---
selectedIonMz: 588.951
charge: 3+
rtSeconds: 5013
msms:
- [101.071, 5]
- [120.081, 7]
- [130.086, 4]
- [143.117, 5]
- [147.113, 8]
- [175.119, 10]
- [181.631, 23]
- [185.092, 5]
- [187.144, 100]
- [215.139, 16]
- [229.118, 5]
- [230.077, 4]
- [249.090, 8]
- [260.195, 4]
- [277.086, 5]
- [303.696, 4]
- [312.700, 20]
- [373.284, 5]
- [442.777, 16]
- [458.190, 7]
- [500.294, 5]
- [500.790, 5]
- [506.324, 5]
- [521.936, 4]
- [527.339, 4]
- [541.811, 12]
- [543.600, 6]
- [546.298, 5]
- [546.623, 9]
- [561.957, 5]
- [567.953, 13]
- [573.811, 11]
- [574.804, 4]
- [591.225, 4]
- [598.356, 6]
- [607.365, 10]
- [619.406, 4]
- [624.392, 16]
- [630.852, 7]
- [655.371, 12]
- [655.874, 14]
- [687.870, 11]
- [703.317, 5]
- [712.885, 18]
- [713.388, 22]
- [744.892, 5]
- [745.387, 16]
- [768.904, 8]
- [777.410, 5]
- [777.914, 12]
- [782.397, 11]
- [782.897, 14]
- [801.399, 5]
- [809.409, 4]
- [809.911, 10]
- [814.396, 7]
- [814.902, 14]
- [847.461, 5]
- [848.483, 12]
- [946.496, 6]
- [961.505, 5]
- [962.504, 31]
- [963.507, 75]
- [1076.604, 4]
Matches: {"M[Oxidation]EDNLM[Oxidation]DFLPPVRR": "99%"}
Monoisotopic mass: 1763.8335 Da
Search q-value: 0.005
Residues the ladder does not order: D3-L5, F8-L9, P11-R13
Annotation: F immonium 120.081, y1 175.119, a2 249.090, b2 277.086, y5++ 312.700, y7++ 442.777, y8++ 500.294, y4 527.339, y9-CH4SO++ 541.811, y9++ 573.811, y5-NH3 607.365, y5 624.392, y12-CH4SO++ 712.885, y12-CH4SO++ M+1 713.388, y12++ 744.892, y13-CH4SO++ 777.410, y13++ 809.409

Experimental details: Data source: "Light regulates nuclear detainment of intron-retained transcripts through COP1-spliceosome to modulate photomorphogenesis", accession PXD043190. Species of origin: Arabidopsis thaliana. Experimental condition: genotype: DCS1 overexpression (YFP tag); treatment: immunoprecipitation bait DCS1 (YFP tag). For digestion, trypsin was used. Instrument: Orbitrap Fusion (fragmentation by HCD).